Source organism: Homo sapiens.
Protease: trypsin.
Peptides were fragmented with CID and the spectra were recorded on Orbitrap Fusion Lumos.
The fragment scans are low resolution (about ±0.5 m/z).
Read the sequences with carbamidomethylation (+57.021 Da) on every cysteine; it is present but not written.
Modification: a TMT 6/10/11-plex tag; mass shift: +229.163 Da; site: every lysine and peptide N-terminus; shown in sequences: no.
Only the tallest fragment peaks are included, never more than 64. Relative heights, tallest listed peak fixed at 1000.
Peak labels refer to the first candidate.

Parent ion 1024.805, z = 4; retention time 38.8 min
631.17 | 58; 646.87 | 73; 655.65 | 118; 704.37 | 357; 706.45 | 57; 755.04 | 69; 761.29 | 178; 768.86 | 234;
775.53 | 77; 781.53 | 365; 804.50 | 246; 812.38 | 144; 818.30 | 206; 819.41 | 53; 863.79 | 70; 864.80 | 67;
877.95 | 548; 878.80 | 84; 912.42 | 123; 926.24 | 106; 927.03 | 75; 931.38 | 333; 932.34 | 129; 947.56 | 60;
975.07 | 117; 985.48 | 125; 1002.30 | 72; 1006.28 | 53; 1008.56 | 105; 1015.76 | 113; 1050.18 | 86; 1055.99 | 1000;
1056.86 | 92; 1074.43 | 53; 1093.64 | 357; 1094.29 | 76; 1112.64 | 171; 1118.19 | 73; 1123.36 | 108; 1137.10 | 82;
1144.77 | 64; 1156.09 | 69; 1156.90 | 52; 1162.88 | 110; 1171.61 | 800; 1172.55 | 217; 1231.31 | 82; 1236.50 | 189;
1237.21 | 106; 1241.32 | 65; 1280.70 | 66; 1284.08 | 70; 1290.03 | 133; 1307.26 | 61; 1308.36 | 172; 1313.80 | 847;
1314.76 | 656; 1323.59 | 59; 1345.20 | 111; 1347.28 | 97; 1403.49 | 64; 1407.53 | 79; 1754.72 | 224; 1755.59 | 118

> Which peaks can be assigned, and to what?
1055.99 b24³⁺; 1171.61 y18²⁺; 877.95 b13²⁺; 781.53 y18³⁺; 704.37 b10²⁺; 1093.64 b25³⁺; 931.38 y7; 804.50 b12²⁺; 768.86 b11²⁺; 1754.72 b13; 818.30 y6; 761.29 y5; 1112.64 b26³⁺; 812.38 y11²⁺; 932.34 y7 iso1; 912.42 y13²⁺; 1755.59 b13 iso1; 975.07 b15²⁺; 1345.20 y21²⁺; 1123.36 y17²⁺; 1237.21 b20²⁺; 926.24 b14²⁺; 1347.28 b22²⁺; 1137.10 b18²⁺; 1407.53 b10; 646.87 b9²⁺; 1156.09 y28³⁺; 1280.70 y20²⁺; 631.17 b3; 819.41 y6 iso1

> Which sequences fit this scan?
CLQSGTLFRDEAFPPVPQSLGYKDLGPNSSK (prob. 99%)